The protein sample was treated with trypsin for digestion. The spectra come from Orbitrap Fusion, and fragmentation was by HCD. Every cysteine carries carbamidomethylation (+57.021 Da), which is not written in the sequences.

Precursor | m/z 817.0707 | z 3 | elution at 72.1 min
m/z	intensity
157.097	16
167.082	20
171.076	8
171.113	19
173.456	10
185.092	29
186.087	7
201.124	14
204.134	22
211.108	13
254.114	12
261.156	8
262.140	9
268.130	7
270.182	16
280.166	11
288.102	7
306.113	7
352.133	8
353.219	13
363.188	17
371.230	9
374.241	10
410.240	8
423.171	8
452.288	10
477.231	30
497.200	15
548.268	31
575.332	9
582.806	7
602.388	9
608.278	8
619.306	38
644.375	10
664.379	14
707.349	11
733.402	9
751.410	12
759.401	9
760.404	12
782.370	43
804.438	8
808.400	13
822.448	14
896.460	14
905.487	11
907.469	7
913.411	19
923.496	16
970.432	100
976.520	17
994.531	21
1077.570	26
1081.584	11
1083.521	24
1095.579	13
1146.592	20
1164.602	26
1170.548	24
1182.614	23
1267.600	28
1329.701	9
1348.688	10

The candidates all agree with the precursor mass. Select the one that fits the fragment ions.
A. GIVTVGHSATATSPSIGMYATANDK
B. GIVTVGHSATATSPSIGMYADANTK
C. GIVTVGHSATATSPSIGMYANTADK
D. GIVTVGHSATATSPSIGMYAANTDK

Candidate D. Matched b and y ions stand at 19 for A, 18 for B, 19 for C and 21 for D.

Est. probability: 0.99
Assignments: VG internal 157.10, SP-18 internal 167.08, b_2 171.11, SP internal 185.09, AN internal 186.09, VT internal 201.12, y_2 262.14, b_3 270.18, GMY internal 352.13, b_4-18 353.22, y_3 363.19, b_4 371.23, GMYA internal 423.17, b_5-18 452.29, y_4 477.23, y_5 548.27, b_13-18(2+) 582.81, y_6 619.31, b_7 664.38, b_8-18 733.40, b_8 751.41, y_7 782.37, b_9-18 804.44, b_9 822.45, b_10-18 905.49, y_8 913.41, b_10 923.50, y_9 970.43, b_11-18 976.52, b_11 994.53, b_12-18 1077.57, y_10 1083.52, b_12 1095.58, b_13-18 1164.60, y_11 1170.55, b_13 1182.61, y_12 1267.60, b_15-18 1348.69